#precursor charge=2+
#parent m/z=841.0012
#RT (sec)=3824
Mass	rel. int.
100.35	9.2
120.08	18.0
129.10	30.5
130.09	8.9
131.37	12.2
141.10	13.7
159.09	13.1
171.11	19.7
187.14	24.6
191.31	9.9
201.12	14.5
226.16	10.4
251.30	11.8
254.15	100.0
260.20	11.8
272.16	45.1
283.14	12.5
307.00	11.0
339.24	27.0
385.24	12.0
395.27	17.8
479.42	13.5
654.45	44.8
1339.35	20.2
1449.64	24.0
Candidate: IGTILSQAENPALILK
Confidence: very likely
Mods: none | Calculated mass: 1679.9822 Da | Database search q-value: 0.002 | Source protein: Major facilitator superfamily (MFS) profile domain-containing protein (HMPREF9195_00827, A0AA87NR37) | Precursor neutral mass: 1679.988 Da
Annotation: 260.20 (y2) | 654.45 (y6) | 171.11 (b2) | 272.16 (b3) | 385.24 (b4) | 129.10 (y1-H2O) | 130.09 (y1-NH3) | 254.15 (b3-H2O) | 201.12 (int. LS) | 283.14 (int. NPA) | 395.27 (int. PALI)

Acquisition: Sample details: material: cell pellet. The protein sample was treated with trypsin for digestion. Instrument of acquisition: Q Exactive.